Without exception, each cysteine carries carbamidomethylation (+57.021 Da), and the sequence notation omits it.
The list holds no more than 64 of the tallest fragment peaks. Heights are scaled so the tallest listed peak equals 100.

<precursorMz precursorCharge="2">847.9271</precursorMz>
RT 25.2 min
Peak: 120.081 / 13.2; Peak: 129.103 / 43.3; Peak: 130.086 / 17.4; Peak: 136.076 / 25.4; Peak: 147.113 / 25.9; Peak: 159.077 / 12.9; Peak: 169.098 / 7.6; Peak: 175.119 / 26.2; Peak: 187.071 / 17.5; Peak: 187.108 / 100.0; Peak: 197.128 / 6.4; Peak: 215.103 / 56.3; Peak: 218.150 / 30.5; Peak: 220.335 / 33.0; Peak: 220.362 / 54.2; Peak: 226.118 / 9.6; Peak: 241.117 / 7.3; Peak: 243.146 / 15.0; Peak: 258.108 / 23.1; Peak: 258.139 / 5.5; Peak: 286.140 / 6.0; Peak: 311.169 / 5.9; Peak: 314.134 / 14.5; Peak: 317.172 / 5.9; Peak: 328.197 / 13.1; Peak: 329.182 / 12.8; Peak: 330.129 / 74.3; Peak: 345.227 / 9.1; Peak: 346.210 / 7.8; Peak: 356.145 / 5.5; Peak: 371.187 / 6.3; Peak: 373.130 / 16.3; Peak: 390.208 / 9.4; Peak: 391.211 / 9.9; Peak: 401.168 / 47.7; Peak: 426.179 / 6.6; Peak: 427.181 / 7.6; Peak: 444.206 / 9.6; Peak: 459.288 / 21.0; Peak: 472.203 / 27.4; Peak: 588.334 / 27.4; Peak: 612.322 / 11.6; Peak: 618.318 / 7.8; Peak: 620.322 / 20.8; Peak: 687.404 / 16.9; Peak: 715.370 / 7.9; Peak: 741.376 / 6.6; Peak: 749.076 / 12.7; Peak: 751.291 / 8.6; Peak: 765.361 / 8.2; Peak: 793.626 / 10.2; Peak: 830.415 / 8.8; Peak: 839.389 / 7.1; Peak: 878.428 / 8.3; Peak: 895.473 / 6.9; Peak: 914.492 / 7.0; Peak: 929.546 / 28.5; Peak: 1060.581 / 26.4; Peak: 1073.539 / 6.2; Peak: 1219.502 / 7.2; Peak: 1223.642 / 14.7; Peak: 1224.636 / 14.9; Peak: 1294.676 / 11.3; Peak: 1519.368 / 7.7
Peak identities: 129.103 = y1-H2O, 130.086 = y1-NH3, 136.076 = imm. Y, 147.113 = y1, 159.077 = internal DA-CO, 187.071 = internal DA, 187.108 = a2, 215.103 = b2, 218.150 = y2, 243.146 = internal NK, 258.108 = internal DAA, 286.140 = internal VDA, 328.197 = y3-H2O, 329.182 = y3-NH3, 330.129 = b3, 346.210 = y3, 401.168 = b4, 444.206 = a5, 459.288 = y4, 472.203 = b5, 588.334 = y5, 612.322 = y10(2+), 687.404 = y6, 929.546 = y8, 1060.581 = y9, 1223.642 = y10, 1224.636 = y10+i, 1294.676 = y11
Putative IDs:
- DVDAAYMNKVELQAK - 90%
Modifications: none | Molecular formula: C73H119N19O25S | Precursor mass error: +3.0 ppm | Matched intensity: 65% | Order taken from the database: D1-V2, N8-K9

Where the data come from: The proteins underwent trypsin digestion. Instrument: Q Exactive HF; fragmentation: HCD.